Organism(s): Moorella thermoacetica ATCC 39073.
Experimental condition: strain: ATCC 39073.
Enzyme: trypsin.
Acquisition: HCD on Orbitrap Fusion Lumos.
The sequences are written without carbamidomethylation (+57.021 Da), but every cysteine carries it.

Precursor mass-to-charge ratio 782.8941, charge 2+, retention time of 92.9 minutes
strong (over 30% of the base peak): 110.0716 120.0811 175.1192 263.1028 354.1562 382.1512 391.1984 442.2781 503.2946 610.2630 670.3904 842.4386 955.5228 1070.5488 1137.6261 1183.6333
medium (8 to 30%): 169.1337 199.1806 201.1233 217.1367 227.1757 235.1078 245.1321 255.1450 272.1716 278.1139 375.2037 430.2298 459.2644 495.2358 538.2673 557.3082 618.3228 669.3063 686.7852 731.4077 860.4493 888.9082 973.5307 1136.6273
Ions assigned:
m/z 175.1192: y1 +R
m/z 272.1716: y2 +P
m/z 442.2781: y4 +GI
m/z 557.3082: y5 +D
m/z 670.3904: y6 +I
m/z 842.4386: y8 +GD
m/z 955.5228: y9 +L
m/z 1070.5488: y10 +D
m/z 1183.6333: y11 +L
m/z 382.1512: b3 +FN[-17.0265]H
m/z 495.2358: b4 +L
m/z 610.2630: b5 +D
m/z 255.1450: y2-17
m/z 354.1562: a3
m/z 110.0716: immonium H
m/z 120.0811: immonium F
Proposed peptide: FN[-17.0265]HLDLGDIDGIPR (confidence 70%); else another sequence or form (confidence 30%)
Measured neutral mass: 1563.774 Da